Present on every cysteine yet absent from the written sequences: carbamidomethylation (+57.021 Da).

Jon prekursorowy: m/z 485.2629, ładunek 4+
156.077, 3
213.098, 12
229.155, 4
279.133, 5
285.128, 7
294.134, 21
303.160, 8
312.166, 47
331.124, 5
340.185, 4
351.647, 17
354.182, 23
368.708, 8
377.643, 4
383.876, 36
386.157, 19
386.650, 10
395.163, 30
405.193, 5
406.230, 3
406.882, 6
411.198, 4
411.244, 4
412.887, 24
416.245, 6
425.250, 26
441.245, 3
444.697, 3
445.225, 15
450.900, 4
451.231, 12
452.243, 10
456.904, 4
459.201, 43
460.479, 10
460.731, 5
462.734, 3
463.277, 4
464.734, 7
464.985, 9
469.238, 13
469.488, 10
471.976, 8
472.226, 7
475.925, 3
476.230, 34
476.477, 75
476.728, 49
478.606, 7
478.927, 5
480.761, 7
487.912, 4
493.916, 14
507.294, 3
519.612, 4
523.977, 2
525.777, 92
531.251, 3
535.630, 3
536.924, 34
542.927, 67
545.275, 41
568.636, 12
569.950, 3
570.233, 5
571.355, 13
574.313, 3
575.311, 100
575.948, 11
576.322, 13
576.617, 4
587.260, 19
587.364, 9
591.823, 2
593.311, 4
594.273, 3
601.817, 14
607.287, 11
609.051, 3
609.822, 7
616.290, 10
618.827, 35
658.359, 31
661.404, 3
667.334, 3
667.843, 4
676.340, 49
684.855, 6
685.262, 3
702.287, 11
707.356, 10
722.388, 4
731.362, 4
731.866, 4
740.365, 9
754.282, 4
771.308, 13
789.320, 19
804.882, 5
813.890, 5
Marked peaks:
545.275,y9++
601.817,y10++
658.359,y11++
722.388,y12++
312.166,b6++
368.708,b7++
425.250,b8++
303.160,b6-H2O++
416.245,b8-H2O++
480.761,p-H2O++++
First choice: GRPPSQLLPNERRAAEF
Match probability: 90%
Competing matches: nothing close
Monoisotopic mass: 1937.0231 Da
Mass error: -0.3 ppm
Precursor neutral mass: 1937.022 Da
Order not fixed by the main ion series: G1-S5, P9-F17

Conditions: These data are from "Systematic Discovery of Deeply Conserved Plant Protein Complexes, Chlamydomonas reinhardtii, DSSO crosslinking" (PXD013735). The sample analysed here came from Chlamydomonas reinhardtii. The sample: run type: fraction series; strain: UTEX 90; material: whole-cell native extract; treatment: DSSO crosslinking (0.5 mM, 1 hour); extract: size exclusion chromatography fraction of native extract; fraction: SEC fraction 6. Protease used: chymotrypsin. Acquisition details: instrument Orbitrap Fusion Lumos, fragmentation CID.